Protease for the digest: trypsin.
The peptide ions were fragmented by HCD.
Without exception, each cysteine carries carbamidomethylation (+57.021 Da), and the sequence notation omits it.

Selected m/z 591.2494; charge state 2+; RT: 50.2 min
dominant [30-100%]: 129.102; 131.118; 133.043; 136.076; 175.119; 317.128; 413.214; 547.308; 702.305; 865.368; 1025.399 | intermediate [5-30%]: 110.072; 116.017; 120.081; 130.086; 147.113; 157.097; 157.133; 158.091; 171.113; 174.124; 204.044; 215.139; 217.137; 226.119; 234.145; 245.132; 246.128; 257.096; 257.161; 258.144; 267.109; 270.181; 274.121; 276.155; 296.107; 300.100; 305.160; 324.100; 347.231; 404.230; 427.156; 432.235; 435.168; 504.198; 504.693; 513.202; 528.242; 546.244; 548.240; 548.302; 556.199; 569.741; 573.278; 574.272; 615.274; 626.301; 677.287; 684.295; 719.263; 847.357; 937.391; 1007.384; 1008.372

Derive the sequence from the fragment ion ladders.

Charge 2+ and m/z 591.2494 put the neutral mass of the precursor at 1180.484 Da.

y series read C-terminus first; origin at water plus a proton (19.018):
y1 147.113: +128.095 = K
y2 276.155: +129.042 = E
y3 413.214: +137.059 = H
y4 528.242: +115.028 = D
y5 615.274: +87.032 = S
y6 702.305: +87.031 = S
y7 865.368: +163.063 = Y
y8 1025.399: +160.031 = C(+57.02)
What is left from the last y ion to MH+: 156.09 = a gap that fits R, or G + V (order open)

Starting from a proton (1.007), the b series reads from the N-terminus:
b ion 157.097: +156.090 = a gap that fits R, or G + V (order open)
b ion 317.128: +160.031 = C(+57.02)

These singly charged ions give only part of the sequence: <156.090>CYSSDHEK.

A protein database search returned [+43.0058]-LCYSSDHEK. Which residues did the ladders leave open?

156.090: [+43.0058]-L, 156.090 by calculation
Peptide mass: 1180.482 Da (calculated).

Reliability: 99%
Matched peaks: [(147.113, "y1"), (276.155, "y2"), (413.214, "y3"), (528.242, "y4"), (615.274, "y5"), (702.305, "y6"), (865.368, "y7"), (1025.399, "y8"), (513.202, "y8++"), (157.097, "b1"), (317.128, "b2"), (130.086, "y1-NH3"), (258.144, "y2-H2O"), (684.295, "y6-H2O"), (847.357, "y7-H2O"), (1007.384, "y8-H2O"), (1008.372, "y8-NH3"), (504.198, "y8-H2O++"), (504.693, "y8-NH3++"), (129.102, "a1"), (267.109, "int(HE)"), (296.107, "int(CY-CO)"), (324.100, "int(CY)"), (427.156, "int(SSDH)"), (110.072, "imm. H"), (133.043, "imm. C(cam)"), (136.076, "imm. Y")]